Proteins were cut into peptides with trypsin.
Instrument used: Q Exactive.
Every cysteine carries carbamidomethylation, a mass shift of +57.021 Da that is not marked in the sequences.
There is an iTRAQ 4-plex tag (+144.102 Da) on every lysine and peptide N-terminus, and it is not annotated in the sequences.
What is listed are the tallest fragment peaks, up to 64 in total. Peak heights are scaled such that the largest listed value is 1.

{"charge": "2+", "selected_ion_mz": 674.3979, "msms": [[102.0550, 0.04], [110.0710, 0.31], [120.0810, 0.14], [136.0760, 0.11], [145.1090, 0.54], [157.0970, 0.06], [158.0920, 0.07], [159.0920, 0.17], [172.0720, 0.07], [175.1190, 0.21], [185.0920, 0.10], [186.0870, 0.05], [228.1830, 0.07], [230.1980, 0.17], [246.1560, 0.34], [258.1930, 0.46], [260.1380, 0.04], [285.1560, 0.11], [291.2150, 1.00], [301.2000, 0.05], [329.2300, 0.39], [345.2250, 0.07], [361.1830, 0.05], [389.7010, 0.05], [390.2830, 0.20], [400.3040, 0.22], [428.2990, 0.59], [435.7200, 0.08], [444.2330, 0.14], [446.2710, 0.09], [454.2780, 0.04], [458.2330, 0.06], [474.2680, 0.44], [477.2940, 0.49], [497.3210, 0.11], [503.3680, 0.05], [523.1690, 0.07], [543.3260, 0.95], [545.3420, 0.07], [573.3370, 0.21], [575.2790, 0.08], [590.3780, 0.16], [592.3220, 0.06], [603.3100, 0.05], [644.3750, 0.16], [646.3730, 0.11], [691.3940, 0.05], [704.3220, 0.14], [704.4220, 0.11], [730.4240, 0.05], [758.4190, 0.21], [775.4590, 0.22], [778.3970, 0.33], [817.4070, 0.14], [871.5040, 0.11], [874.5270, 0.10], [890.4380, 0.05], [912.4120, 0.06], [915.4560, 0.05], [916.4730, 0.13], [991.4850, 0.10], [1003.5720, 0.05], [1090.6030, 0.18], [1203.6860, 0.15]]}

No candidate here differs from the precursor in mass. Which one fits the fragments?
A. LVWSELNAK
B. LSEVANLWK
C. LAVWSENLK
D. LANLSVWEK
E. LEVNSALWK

B = LSEVANLWK. Series b and y, matched ions: 3 for A, 15 for B, 5 for C, 4 for D and 7 for E.

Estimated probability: 99%
Fragment matches:
- y1, 291.2150
- whole tag, 145.1090
- y2, 477.2940
- b1, 258.1930
- b3, 474.2680
- y5, 775.4590
- b6, 758.4190
- b4, 573.3370
- y8, 1090.6030
- imm(W), 159.0920
- a1, 230.1980
- y3, 590.3780
- b5, 644.3750
- internal VAN, 285.1560
- y4, 704.4220
- b7, 871.5040
- y6, 874.5270
- a3, 446.2710
- a4, 545.3420
- b2, 345.2250
- y7, 1003.5720
- a6, 730.4240
- imm(E), 102.0550